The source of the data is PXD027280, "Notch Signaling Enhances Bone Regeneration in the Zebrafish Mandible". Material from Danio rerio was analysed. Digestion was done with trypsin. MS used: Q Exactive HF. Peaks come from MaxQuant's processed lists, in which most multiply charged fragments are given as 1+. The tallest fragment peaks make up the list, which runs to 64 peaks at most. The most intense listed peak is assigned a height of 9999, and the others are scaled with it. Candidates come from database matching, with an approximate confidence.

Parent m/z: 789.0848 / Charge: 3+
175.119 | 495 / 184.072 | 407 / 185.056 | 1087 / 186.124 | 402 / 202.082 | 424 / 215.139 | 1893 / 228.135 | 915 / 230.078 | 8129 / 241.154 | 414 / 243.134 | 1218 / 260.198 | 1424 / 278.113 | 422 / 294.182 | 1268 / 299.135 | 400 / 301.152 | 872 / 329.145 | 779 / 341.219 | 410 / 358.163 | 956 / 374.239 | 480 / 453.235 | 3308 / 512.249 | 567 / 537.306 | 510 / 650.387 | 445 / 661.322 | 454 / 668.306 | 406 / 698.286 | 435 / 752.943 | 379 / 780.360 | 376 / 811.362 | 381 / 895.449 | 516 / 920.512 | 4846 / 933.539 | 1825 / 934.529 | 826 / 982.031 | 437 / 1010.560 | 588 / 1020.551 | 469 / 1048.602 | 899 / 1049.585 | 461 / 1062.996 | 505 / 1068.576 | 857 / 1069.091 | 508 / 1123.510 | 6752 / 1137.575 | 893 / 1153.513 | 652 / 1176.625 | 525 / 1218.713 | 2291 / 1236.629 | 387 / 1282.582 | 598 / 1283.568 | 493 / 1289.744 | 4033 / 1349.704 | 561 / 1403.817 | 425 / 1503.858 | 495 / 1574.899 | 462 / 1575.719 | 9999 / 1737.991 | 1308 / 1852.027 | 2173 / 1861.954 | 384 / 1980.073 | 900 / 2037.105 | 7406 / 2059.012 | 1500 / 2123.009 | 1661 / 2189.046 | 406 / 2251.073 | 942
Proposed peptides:
1. NN(deam)VGQNYATIAGLKPGTEYIIK: likely
2. N(deam)NVGQNYATIAGLKPGTEYIIK: unlikely
Protein: Fibronectin (fn1b, A2CEW3); Residues: 2064-2085
Annotated peaks for the first candidate:
* 230.078 = b2
* 2037.105 = y19
* 920.512 = y8
* 1289.744 = y12
* 1218.713 = y11
* 1852.027 = y17
* 215.139 = internal TI
* 260.198 = y2
* 1737.991 = y16
* 1980.073 = y18
* 1048.602 = y9
* 301.152 = a3
* 1068.576 = y20²⁺
* 329.145 = b3
* 1503.858 = y14
* 1574.899 = y15
* 661.322 = internal PGTEYI
* 982.031 = y18-NH3²⁺
* 202.082 = a2
* 278.113 = internal NY